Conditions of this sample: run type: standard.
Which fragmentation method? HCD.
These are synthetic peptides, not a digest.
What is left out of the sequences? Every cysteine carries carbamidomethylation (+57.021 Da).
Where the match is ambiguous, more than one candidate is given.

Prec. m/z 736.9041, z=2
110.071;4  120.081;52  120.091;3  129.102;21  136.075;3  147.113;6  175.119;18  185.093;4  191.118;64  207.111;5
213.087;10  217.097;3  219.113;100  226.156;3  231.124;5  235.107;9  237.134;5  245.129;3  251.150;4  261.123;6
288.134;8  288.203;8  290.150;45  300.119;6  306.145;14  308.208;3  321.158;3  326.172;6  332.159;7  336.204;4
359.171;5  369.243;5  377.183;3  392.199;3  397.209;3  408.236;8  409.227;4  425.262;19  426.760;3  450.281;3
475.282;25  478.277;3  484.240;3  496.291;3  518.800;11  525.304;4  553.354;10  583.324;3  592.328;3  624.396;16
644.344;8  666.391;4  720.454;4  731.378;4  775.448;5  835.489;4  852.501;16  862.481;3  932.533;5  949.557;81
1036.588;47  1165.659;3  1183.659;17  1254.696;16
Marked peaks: 110.071 -> immonium H, 120.081 -> immonium F, 175.119 -> y1, 185.093 -> internal-SP, 191.118 -> a2, 207.111 -> internal-FS-CO, 213.087 -> internal-PD, 217.097 -> internal-FS-H2O, 219.113 -> b2, 235.107 -> internal-FS, 251.150 -> internal-HI, 288.134 -> internal-AFS-H2O, 288.203 -> y2, 290.150 -> b3, 300.119 -> internal-SPD, 306.145 -> internal-AFS, 326.172 -> internal-PDL, 332.159 -> internal-FSP, 369.243 -> y6(2+), 397.209 -> internal-PDLA, 408.236 -> y3-NH3, 425.262 -> y3, 426.760 -> y7(2+), 450.281 -> internal-LAKH, 475.282 -> y8(2+), 518.800 -> y9(2+), 525.304 -> internal-PDLAK, 553.354 -> y4, 583.324 -> y10-H2O(2+), 592.328 -> y10(2+), 624.396 -> y5, 720.454 -> y6-NH3, 852.501 -> y7, 932.533 -> y8-NH3, 949.557 -> y8, 1036.588 -> y9, 1183.659 -> y10, 1254.696 -> y11
Top candidate: AFAFSPDLAKHIR
Probability correct: 0.99
Chemical formula: C69H105N19O17; Calculated monoisotopic mass: 1471.7936 Da; Matched intensity: 85%; Bonds covered: 11 of 12; Precursor neutral mass: 1471.794 Da